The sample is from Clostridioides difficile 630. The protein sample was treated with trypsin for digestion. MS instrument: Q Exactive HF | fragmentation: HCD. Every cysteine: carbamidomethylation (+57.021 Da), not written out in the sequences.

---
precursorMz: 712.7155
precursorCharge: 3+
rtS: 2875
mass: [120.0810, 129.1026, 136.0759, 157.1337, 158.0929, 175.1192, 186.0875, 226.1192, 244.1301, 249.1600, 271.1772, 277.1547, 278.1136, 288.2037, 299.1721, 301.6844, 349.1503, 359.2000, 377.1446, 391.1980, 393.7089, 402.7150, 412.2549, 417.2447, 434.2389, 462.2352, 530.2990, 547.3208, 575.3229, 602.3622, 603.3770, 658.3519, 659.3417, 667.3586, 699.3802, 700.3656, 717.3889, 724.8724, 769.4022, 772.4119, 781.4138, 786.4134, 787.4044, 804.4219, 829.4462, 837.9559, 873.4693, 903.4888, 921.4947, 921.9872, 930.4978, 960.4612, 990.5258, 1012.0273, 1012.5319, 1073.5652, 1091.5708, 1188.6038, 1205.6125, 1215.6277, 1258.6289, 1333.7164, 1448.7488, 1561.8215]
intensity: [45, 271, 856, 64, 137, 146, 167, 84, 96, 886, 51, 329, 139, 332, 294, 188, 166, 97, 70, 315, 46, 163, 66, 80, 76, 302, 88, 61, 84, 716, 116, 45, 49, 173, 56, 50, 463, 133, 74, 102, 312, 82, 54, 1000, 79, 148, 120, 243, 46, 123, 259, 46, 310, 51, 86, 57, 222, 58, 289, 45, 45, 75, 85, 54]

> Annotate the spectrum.
136.0759 [imm(Y)] | 158.0929 [y1-NH3] | 175.1192 [y1] | 186.0875 [internal NA] | 244.1301 [internal DK] | 249.1600 [a2] | 271.1772 [y2-NH3] | 277.1547 [b2] | 278.1136 [internal YN] | 288.2037 [y2] | 299.1721 [internal NAI] | 301.6844 [y5++] | 349.1503 [internal YNA] | 359.2000 [y6++] | 391.1980 [b3] | 393.7089 [y7-H2O++] | 402.7150 [y7++] | 412.2549 [internal NAIL] | 417.2447 [y3] | 434.2389 [a4] | 462.2352 [b4] | 547.3208 [a5] | 575.3229 [b5] | 602.3622 [y5] | 658.3519 [b12-NH3++] | 667.3586 [y12++] | 699.3802 [y6-H2O] | 700.3656 [y6-NH3] | 717.3889 [y6] | 724.8724 [y13++] | 772.4119 [y14-H2O++] | 781.4138 [y14++] | 804.4219 [y7] | 829.4462 [y15-NH3++] | 837.9559 [y15++] | 873.4693 [y16++] | 903.4888 [y8] | 921.4947 [y17-H2O++] | 921.9872 [y17-NH3++] | 930.4978 [y17++] | 990.5258 [y9] | 1012.0273 [y18++] | 1012.5319 [y18++ isotope] | 1073.5652 [y10-H2O] | 1091.5708 [y10] | 1205.6125 [y11] | 1215.6277 [b11-H2O] | 1333.7164 [y12] | 1448.7488 [y13] | 1561.8215 [y14]

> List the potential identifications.
1. LYNAILDKNTSVSN[+0.9840]GKELR, 99%